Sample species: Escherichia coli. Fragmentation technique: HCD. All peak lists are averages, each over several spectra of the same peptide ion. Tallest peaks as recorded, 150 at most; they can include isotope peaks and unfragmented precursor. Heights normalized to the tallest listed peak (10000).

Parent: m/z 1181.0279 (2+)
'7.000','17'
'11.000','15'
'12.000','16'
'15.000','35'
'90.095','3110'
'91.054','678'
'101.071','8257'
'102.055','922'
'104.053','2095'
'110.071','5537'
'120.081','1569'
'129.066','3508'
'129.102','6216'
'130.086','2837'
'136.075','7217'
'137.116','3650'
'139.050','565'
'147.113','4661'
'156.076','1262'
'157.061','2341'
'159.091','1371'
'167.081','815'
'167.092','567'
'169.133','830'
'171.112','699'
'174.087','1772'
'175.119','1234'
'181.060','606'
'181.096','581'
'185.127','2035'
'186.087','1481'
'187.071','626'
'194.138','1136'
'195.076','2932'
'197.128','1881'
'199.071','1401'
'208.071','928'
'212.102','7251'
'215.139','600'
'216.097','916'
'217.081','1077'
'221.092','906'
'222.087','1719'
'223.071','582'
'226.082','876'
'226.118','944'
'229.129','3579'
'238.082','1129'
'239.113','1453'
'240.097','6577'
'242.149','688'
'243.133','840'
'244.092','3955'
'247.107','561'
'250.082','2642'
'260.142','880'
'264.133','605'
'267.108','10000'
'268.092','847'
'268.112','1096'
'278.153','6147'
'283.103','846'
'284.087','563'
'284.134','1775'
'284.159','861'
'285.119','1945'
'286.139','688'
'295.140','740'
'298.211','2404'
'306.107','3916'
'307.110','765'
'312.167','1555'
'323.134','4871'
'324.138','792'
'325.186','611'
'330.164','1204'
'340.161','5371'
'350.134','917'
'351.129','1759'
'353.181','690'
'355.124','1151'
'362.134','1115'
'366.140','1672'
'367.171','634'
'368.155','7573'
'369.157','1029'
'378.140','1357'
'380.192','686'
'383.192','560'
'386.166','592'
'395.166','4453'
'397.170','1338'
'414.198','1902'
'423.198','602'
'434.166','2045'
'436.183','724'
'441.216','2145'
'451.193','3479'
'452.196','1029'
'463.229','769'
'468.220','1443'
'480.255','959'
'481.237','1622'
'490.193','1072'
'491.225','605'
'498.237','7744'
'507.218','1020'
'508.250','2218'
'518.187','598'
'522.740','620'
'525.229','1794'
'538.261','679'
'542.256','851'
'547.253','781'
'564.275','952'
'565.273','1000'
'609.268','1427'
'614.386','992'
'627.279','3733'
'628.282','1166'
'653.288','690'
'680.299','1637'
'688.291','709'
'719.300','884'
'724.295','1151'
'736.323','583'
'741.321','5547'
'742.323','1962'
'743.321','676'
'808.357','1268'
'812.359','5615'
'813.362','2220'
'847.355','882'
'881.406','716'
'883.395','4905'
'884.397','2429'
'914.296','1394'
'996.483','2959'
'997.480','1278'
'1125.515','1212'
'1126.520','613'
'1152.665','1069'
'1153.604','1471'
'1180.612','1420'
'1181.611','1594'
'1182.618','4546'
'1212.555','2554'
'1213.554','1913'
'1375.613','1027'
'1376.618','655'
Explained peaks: 147.113 y1 +K, 278.153 y2 +M, 441.216 y3 +Y, 498.237 y4 +G, 627.279 y5 +E, 741.321 y6 +N, 812.359 y7 +A, 883.395 y8 +A, 996.483 y9 +L, 1125.515 y10 +E, 1212.555 y11 +S, 1375.613 y12 +Y, 129.102 y1-18, 130.086 y1-17, 260.142 y2-18, 609.268 y5-18, 724.295 y6-17, 286.139 int LGD, 330.164 int SEL, 350.134 int EGY, 386.166 int AANE, 414.198 int QLGD, 101.071 Imm-Q, 102.055 Imm-E, 104.053 Imm-M, 136.075 Imm-Y, 628.282 y5 iso1, 742.323 y6 iso1, 743.321 y6 iso2, 813.362 y7 iso1, 884.397 y8 iso1, 997.480 y9 iso1, 1126.520 y10 iso1, 1213.554 y11 iso1, 1376.618 y12 iso1
Matches:
1. M[+57.0215]QQQLGDQYSELAANEGYMK (80%)
2. [+57.0215]-MQQQLGDQYSELAANEGYMK (10%)
3. MQQQLGD[+57.0215]QYSELAANEGYMK (10%)
Protein's organism: Escherichia coli